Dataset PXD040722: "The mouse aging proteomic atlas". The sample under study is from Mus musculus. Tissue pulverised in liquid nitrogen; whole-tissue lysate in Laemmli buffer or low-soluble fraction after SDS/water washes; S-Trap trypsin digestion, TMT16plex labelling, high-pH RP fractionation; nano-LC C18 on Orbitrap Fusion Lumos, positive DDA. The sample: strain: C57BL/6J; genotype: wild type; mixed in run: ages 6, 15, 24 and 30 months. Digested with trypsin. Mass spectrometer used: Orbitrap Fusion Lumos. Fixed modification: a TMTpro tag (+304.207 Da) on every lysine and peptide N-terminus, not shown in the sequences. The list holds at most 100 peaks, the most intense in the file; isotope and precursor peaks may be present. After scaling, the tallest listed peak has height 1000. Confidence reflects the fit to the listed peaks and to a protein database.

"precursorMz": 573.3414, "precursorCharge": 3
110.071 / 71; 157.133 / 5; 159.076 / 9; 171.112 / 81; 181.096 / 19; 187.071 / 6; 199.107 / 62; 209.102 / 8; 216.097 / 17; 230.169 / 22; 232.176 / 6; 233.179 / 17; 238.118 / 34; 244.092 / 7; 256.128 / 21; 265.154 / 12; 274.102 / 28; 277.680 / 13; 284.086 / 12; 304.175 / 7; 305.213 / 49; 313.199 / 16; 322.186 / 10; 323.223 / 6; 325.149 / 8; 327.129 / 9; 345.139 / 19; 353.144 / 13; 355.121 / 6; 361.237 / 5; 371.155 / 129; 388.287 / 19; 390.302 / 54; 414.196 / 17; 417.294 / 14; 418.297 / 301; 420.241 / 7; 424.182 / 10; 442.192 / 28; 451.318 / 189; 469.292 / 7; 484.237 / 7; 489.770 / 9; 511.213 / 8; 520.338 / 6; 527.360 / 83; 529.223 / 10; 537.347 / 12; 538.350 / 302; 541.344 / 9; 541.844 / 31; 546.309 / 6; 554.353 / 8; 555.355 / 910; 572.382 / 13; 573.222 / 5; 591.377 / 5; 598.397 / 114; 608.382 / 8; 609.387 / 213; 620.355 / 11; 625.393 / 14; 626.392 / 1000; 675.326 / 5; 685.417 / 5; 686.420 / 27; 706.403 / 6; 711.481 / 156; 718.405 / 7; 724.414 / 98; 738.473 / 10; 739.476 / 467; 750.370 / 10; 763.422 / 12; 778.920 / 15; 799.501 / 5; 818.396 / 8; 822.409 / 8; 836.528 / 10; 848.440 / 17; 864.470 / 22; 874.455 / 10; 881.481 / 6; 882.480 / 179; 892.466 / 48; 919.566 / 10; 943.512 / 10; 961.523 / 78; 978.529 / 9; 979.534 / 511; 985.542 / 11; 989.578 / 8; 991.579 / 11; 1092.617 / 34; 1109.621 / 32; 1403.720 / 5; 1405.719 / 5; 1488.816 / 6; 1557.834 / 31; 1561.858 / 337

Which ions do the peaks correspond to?
451.318 = y(1), 538.350 = y(2), 609.387 = y(3), 724.414 = y(4), 882.480 = y(6), 979.534 = y(7), 1092.617 = y(8), 418.297 = b(1), 555.355 = b(2), 626.392 = b(3), 739.476 = b(4), 836.528 = b(5), 469.292 = b(6)++, 1109.621 = b(8), 520.338 = y(2)-H2O, 591.377 = y(3)-H2O, 706.403 = y(4)-H2O, 763.422 = y(5)-H2O, 864.470 = y(6)-H2O, 961.523 = y(7)-H2O, 537.347 = b(2)-H2O, 608.382 = b(3)-H2O, 361.237 = b(4)-H2O++, 919.566 = b(6)-H2O, 546.309 = b(8)-H2O++, 390.302 = a(1), 527.360 = a(2), 598.397 = a(3), 711.481 = a(4), 159.076 = int(TG), 171.112 = int(PT-CO), 181.096 = int(PT-H2O), 187.071 = int(DA), 199.107 = int(PT), 209.102 = int(HA), 238.118 = int(PTG-H2O), 244.092 = int(GDA), 256.128 = int(PTG), 274.102 = int(TGD), 322.186 = int(HAL), 345.139 = int(TGDA), 371.155 = int(PTGD), 442.192 = int(PTGDA), 529.223 = int(PTGDAS), 110.071 = immonium H, 305.213 = cleaved tag

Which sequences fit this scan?
1. IHALPTGDASK [very strong, 99%]

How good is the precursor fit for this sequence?
The calculated m/z equals 573.3413; accordingly, the error equals +0.2 ppm.